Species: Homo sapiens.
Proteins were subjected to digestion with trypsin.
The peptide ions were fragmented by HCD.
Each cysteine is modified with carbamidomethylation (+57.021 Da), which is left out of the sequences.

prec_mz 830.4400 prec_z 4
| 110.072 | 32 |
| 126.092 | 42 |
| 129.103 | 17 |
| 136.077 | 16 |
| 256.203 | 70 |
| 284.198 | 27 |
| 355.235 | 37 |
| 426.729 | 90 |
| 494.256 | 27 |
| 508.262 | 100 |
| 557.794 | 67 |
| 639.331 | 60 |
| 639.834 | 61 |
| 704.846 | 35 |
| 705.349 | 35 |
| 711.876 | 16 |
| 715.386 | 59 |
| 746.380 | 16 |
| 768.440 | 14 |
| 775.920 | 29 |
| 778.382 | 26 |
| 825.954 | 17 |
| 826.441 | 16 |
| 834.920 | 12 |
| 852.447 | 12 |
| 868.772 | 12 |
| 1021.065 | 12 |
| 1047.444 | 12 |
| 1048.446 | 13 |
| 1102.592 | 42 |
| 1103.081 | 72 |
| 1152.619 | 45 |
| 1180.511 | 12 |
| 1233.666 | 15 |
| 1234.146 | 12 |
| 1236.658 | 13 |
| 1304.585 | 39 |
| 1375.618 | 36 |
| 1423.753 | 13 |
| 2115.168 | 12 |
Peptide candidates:
#1 RFVPSQHYVYMFLVKWQDLSEKVVYR isolated at M+1 - probable
Mods: none
Cleavages seen: 11 of 25
Protein: Neutrophil cytosol factor 1 (NCF1, P14598)
Residues: 17-42
Protein's organism: Homo sapiens
Neutral mass: 3317.731 Da (M+1 peak)
Order taken from the database: R1-Q6, Q17-R26
Labelled peaks:
immonium H	110.07
immonium Y	136.08
b7^2	426.73
b8^2	508.26
b9^2	557.79
b10^2	639.33
b10^2 iso1	639.83
b11^2	704.85
b11^2 iso1	705.35
y11^2	711.88
b6	715.39
y12^2	775.92
b12^2	778.38
b13^2	834.92
b7	852.45
y16^2	1021.07
y17^2	1102.59
y19^2	1233.67
y10	1236.66